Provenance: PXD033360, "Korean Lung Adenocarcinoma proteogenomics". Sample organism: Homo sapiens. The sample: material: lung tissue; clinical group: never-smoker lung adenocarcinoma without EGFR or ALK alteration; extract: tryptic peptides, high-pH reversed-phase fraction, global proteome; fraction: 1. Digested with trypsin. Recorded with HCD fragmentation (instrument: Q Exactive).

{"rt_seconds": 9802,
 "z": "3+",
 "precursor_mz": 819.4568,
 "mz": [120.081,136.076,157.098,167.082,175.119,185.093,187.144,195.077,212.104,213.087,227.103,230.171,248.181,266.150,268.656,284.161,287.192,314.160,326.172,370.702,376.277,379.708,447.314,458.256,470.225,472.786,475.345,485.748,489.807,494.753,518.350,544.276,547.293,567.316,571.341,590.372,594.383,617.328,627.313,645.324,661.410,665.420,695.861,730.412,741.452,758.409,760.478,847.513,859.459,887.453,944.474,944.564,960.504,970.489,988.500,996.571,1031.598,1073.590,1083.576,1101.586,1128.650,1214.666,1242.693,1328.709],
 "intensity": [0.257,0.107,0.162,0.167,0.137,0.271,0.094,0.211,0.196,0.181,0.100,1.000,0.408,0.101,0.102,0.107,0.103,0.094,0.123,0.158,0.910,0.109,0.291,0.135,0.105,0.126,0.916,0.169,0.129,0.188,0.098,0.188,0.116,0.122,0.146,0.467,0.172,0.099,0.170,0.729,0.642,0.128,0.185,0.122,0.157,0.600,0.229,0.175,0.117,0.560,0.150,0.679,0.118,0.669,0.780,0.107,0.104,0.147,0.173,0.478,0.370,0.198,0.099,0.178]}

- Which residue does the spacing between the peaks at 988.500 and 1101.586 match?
  The gap amounts to 113.086; the matching residue is leucine or isoleucine (L/I) at residue mass 113.084.

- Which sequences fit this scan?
  1. (tmt)-GPC(cam)TLETLINPSPSVADVK(tmt) | 0.99

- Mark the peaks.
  {"int. PS-CO": 157.098, "int. PS-H2O": 167.082, "int. PS": 185.093, "int. NP": 212.104, "tag ion": 230.171, "int. PSV-H2O": 266.150, "int. PSV": 284.161, "b1": 287.192, "y1": 376.277, "int. PSVAD": 470.225, "y7++": 472.786, "y2": 475.345, "b3": 544.276, "y3": 590.372, "a4": 617.328, "b4-H2O": 627.313, "b4": 645.324, "y4": 661.410, "a5": 730.412, "b5": 758.409, "y5": 760.478, "y6": 847.513, "a6": 859.459, "b6": 887.453, "y7": 944.564, "a7": 960.504, "b7-H2O": 970.489, "b7": 988.500, "y8": 1031.598, "a8": 1073.590, "b8-H2O": 1083.576, "b8": 1101.586, "y9": 1128.650, "b9": 1214.666, "y10": 1242.693, "b10": 1328.709}